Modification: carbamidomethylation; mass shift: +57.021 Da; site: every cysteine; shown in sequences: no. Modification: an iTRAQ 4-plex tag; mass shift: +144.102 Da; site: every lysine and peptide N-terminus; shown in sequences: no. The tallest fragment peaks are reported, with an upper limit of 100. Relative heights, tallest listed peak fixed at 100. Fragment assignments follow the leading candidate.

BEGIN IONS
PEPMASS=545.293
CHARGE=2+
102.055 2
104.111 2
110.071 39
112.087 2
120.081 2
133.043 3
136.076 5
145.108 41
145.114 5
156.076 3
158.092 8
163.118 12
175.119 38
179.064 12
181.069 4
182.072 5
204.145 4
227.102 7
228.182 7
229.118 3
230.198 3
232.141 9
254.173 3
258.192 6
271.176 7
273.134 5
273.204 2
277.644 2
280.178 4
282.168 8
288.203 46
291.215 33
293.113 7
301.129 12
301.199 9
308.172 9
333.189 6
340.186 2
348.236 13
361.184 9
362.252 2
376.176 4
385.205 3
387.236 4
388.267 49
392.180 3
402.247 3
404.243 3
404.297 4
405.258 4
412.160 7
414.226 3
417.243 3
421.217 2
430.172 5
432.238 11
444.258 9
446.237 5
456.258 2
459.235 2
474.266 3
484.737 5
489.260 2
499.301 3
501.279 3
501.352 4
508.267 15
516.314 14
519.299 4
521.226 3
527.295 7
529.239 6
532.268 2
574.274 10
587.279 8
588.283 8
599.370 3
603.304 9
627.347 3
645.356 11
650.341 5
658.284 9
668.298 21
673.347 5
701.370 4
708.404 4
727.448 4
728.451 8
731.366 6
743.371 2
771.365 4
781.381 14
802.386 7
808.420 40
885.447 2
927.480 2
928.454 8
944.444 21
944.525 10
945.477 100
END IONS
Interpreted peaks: 175.119: y1+ +R | 288.203: y2+ +I | 417.243: y3+ +E | 516.314: y4+ +V | 645.356: y5+ +E | 808.420: y6+ +Y | 282.168: b1+ +H | 574.274: b3+ +YE | 673.347: b4+ +V | 802.386: b5+ +E | 158.092: y1-NH3+ | 271.176: y2-NH3+ | 627.347: y5-H2O+ | 254.173: a1+ | 392.180: int. YEV | 521.226: int. YEVE | 102.055: Imm-E | 110.071: Imm-H | 112.087: Imm-R-NH3 | 136.076: Imm-Y | 145.108: tag ion
ID: HYEVEIR
P(correct): 0.99
Competing matches: none
PTMs: only the fixed ones; Elemental formula: C46[13C]3H76N13[15N]O14; Monoisotopic mass: 1088.5736 Da; Bonds covered: 6 of 6; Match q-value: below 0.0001; Protein's organism: Mus musculus; Residues the ladder does not order: none

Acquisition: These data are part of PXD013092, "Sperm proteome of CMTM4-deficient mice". The specimen is from Mus musculus. Recorded for this sample: material: sperm; itraq mix: Cmtm4 knockout and wild type. Digestion: trypsin. Mass spectrometer used: Q Exactive.